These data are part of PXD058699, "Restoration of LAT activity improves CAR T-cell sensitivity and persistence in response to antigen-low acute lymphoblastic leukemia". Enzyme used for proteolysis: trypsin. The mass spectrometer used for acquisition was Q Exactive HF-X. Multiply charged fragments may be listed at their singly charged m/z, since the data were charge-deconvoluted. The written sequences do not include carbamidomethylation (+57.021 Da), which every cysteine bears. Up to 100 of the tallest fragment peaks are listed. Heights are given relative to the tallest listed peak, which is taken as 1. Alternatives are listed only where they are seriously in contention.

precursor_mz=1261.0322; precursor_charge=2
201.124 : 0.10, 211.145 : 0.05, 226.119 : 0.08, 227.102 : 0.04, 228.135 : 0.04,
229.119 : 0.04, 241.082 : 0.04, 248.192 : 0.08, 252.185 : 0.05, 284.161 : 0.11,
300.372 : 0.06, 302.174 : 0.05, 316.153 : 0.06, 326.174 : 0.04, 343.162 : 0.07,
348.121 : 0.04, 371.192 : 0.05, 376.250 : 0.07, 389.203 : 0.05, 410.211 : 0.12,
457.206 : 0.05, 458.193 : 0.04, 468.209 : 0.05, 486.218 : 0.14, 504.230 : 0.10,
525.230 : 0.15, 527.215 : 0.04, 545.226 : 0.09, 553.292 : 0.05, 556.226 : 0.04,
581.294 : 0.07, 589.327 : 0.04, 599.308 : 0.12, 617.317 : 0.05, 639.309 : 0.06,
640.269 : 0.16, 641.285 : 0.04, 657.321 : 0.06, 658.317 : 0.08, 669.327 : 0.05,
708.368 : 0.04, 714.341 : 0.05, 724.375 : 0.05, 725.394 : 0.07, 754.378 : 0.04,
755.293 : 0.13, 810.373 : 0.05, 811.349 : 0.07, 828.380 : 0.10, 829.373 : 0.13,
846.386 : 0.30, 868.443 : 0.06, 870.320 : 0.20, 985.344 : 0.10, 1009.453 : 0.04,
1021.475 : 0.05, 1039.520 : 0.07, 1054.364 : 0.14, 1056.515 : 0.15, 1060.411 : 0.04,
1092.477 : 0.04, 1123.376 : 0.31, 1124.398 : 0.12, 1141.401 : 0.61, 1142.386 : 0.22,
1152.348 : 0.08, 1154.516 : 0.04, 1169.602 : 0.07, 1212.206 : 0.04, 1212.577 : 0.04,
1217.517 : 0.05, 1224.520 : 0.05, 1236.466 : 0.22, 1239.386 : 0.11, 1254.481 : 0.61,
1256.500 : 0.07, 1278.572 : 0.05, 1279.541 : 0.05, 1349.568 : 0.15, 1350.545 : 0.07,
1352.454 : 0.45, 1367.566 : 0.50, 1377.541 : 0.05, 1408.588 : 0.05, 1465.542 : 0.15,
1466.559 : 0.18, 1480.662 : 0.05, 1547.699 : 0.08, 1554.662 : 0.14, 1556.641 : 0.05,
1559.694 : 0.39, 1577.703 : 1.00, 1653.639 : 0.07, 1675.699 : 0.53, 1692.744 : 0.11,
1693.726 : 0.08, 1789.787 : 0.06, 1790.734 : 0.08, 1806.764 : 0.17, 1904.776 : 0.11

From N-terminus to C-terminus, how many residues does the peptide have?
22 amino acid residues.

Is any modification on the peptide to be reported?
Yes. The peptide carries the following: phosphorylation on S14 and a heavy SILAC label on R22.

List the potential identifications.
TSLSDLNDPIILSS(ph)DDDDDNDR(+6) (confident)

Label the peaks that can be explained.
- internal-SL, 201.124
- internal-PI, 211.145
- internal-LN, 228.135
- internal-DL, 229.119
- b3-H2O, 284.161
- b3, 302.174
- internal-LSD, 316.153
- internal-DPI, 326.174
- internal-DLN, 343.162
- b4-H2O, 371.192
- b4, 389.203
- y3, 410.211
- internal-DLND, 458.193
- b5-H2O, 486.218
- b5, 504.230
- y4, 525.230
- b6-H2O, 599.308
- b6, 617.317
- y5, 640.269
- b7-NH3, 714.341
- y6, 755.293
- b8-H2O, 828.380
- b8-NH3, 829.373
- b8, 846.386
- y7, 870.320
- y8, 985.344
- y9-H3PO4, 1054.364
- b10, 1056.515
- y10-H3PO4, 1141.401
- y9, 1152.348
- b11, 1169.602
- y10, 1239.386
- y11-H3PO4, 1254.481
- y11, 1352.454
- y12-H3PO4, 1367.566
- y12, 1465.542
- y13-H3PO4, 1480.662
- y14-H3PO4, 1577.703
- y14, 1675.699
- y15-H3PO4, 1692.744
- y15, 1790.734
- y16-H3PO4, 1806.764
- y16, 1904.776

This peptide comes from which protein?
Sentrin-specific protease 6 (SENP6, Q9GZR1), residues 323 to 344.

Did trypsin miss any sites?
Zero missed sites.